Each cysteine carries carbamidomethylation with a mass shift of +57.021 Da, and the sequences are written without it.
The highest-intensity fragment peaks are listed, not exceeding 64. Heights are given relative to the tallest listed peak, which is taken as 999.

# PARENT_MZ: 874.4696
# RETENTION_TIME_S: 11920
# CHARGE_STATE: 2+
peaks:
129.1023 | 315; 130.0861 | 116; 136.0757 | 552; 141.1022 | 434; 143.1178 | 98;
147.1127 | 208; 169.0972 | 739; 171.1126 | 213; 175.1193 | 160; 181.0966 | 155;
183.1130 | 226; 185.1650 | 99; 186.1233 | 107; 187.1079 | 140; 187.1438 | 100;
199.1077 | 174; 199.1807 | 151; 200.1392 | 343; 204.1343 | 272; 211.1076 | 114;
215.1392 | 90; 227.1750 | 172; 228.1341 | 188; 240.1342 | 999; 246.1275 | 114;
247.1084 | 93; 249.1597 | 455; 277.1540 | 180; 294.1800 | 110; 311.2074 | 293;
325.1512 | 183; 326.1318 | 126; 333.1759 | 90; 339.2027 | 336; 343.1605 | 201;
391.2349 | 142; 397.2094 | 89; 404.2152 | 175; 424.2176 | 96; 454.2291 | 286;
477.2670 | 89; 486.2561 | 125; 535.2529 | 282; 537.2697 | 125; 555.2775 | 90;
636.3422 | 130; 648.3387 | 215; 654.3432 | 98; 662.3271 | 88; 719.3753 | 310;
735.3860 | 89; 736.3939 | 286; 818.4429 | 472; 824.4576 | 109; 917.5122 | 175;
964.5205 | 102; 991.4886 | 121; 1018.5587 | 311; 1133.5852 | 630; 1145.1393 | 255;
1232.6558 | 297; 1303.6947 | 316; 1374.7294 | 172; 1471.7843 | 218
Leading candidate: LYPAAVDTVVAIMAEGK
Probability: 99%
Chemical formula: C79H130N18O24S; Species: Taeniopygia guttata; Precursor neutral mass: 1746.925 Da; Residues whose order the peaks leave open: L1-Y2
Peaks accounted for:
y1-H2O 129.1023
y1-NH3 130.0861
imm Y 136.0757
internal PA-CO 141.1022
internal AV-CO 143.1178
y1 147.1127
internal PA 169.0972
internal AV 171.1126
y2-H2O 186.1233
y2-NH3 187.1079
y2 204.1343
internal PAA 240.1342
a2 249.1597
b2 277.1540
y3 333.1759
internal PAAV 339.2027
y4 404.2152
internal PAAVD 454.2291
y5 535.2529
internal PAAVDT 555.2775
y6 648.3387
y7 719.3753
y15^2 736.3939
y8 818.4429
y9 917.5122
y10 1018.5587
y11 1133.5852
y12 1232.6558
y13 1303.6947
y14 1374.7294
y15 1471.7843

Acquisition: Sample origin: Taeniopygia guttata. The study characterises the germline-restricted chromosome (GRC) of the zebra finch and tests whether GRC-linked gene paralogs are translated. Testes from seven males and ovaries from two females were analysed by gel-fractionated shotgun proteomics, searching for peptides specific to GRC-linked versus autosomal paralogs. Experimental condition: run type: fraction series; extract: RIPA buffer protein extract, SDS-PAGE in-gel tryptic digest. Proteolysis was carried out with trypsin. Mass spectrometer: Q Exactive. Fragmentation method: HCD.